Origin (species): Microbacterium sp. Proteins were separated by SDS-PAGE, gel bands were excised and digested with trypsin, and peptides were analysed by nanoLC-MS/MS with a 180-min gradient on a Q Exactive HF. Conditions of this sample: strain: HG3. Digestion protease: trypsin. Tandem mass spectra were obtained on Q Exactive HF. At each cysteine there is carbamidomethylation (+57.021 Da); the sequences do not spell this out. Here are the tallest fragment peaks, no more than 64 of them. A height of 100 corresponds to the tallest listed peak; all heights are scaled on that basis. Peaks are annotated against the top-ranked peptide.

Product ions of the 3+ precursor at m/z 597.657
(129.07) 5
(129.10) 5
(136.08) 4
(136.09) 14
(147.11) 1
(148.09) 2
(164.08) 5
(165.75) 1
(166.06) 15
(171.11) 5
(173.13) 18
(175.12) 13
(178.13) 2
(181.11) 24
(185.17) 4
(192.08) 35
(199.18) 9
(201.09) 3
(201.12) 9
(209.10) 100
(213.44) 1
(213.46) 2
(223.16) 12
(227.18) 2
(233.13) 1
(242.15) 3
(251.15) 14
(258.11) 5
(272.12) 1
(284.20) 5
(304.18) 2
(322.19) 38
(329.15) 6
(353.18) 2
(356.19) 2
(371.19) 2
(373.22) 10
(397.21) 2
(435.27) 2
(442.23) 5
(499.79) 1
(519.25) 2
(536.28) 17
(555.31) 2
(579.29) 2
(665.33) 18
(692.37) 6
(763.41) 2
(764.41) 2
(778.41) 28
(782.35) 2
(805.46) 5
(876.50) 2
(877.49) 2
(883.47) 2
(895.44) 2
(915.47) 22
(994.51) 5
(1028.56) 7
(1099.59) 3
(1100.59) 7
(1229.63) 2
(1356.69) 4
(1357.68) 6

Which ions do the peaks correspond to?
175.12 [y1], 373.22 [y3], 536.28 [y4], 665.33 [y5], 778.41 [y6], 915.47 [y7], 1028.56 [y8], 1099.59 [y9], 1356.69 [y12], 209.10 [b2], 322.19 [b3], 435.27 [b4], 692.37 [b7], 763.41 [b8], 876.50 [b9], 356.19 [y3-NH3], 519.25 [y4-NH3], 304.18 [b3-H2O], 181.11 [a2], 129.07 [internal GA], 171.11 [internal LG], 199.18 [internal LL-CO], 201.09 [internal AE], 223.16 [internal HL-CO], 227.18 [internal LL], 242.15 [internal LGA], 251.15 [internal HL], 258.11 [internal GAE], 272.12 [internal AEA], 284.20 [internal LLG], 329.15 [internal GAEA], 371.19 [internal LGAE], 136.08 [imm. Y], 1357.68 [y12 M+1]

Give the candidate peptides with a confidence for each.
1. AHLLGAEALHLEYPTR - very strong

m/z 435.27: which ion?
m/z 435.27 = b4; the first 4 residues (AHLL), charge 1+.

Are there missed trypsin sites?
No missed sites.

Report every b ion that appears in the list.
b2, b3, b4, b7, b8 and b9.